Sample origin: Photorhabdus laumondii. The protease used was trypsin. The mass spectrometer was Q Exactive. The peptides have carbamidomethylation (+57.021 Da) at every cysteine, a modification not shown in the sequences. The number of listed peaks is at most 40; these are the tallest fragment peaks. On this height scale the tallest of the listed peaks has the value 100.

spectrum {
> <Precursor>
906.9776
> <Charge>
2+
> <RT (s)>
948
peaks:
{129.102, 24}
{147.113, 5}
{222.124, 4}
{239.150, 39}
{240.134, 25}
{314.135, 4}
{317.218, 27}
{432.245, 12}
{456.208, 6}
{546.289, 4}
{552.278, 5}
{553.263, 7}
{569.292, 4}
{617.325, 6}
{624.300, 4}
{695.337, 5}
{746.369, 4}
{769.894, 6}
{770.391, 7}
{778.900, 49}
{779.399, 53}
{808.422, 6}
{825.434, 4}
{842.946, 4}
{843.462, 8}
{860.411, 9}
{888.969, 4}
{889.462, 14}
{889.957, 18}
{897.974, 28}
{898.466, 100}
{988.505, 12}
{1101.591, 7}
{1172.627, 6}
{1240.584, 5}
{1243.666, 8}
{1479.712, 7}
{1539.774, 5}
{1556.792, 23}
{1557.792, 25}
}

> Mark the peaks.
129.10 (y1-H2O), 147.11 (y1), 239.15 (b2-H2O), 240.13 (b2-NH3), 314.14 (internal PTD), 317.22 (y3), 432.25 (y4), 456.21 (internal PTDAA), 546.29 (y5), 552.28 (b5-H2O), 553.26 (b5-NH3), 569.29 (internal PTDAAI), 617.33 (y6), 624.30 (b6-NH3), 695.34 (b7-NH3), 746.37 (y7), 769.89 (y15-H2O(2+)), 770.39 (y15-NH3(2+)), 778.90 (y15(2+)), 779.40 (y15(2+) M+1), 808.42 (b8-NH3), 842.95 (y16(2+)), 860.41 (y8), 897.97 (precursor-H2O(2+)), 898.47 (precursor-NH3(2+)), 988.51 (y9), 1101.59 (y10), 1172.63 (y11), 1243.67 (y12), 1479.71 (b14-NH3), 1539.77 (y15-NH3), 1556.79 (y15), 1557.79 (y15 M+1)

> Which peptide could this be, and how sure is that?
QKPTDAAIKNEANN(deam)GLK
Chance of being right: 99%

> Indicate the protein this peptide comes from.
Peptidyl-prolyl cis-trans isomerase (ppiB, A0A6L9JPU9), residues 61 to 77.

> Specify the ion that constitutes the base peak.
Identity of m/z 898.466: precursor-NH3(2+) - the whole peptide after loss of ammonia.

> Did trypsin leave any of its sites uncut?
1 in total, after K9.